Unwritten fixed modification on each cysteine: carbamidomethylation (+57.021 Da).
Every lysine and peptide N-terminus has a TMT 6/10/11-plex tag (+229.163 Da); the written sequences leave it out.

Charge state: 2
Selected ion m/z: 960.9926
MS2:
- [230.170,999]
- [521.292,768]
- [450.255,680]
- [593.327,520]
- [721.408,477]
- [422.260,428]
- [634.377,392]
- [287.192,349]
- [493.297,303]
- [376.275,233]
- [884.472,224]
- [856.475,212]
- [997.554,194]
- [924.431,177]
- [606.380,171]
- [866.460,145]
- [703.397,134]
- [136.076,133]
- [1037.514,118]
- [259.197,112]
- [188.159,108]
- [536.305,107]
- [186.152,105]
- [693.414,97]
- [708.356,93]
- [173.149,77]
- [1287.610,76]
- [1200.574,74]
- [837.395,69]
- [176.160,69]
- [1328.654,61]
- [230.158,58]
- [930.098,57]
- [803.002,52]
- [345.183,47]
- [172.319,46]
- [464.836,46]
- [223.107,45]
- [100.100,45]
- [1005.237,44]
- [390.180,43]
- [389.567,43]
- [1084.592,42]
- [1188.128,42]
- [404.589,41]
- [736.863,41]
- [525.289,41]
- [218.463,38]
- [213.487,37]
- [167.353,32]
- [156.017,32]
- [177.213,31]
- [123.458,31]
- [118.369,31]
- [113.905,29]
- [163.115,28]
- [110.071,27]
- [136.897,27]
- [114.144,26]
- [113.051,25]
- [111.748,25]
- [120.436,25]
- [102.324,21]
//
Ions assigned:
136.076 → Y immonium
230.170 → cleaved tag
259.197 → a1
287.192 → b1
376.275 → y1
422.260 → a2
450.255 → b2
493.297 → a3
521.292 → b3
536.305 → y2
593.327 → y3
606.380 → a4
634.377 → b4
693.414 → a5
703.397 → b5-H2O
708.356 → y4
721.408 → b5
837.395 → y5
856.475 → a6
866.460 → b6-H2O
884.472 → b6
924.431 → y6
997.554 → b7
1037.514 → y7
1084.592 → b8
1200.574 → y8
1287.610 → y9
1328.654 → b10
Plausible peptides:
  GYALSYLSEDGCK, 99%
Formula: C79[13C]8H135N17[15N]2O27S | Theoretical neutral mass: 1919.9705 Da | Matched intensity: 83% | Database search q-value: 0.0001 | From protein: SH2 domain-containing protein 4A (SH2D4A, Q9H788) | Location: 380-392 | Protein's organism: Homo sapiens

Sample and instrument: Species sampled: Homo sapiens. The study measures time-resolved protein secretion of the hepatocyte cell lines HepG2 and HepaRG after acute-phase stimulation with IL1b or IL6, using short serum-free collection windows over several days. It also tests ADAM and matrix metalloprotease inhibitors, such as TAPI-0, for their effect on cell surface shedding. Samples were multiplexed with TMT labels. Sample conditions: material: secretome (cell culture supernatant). Proteins were subjected to digestion with trypsin. Analysis was carried out on Q Exactive.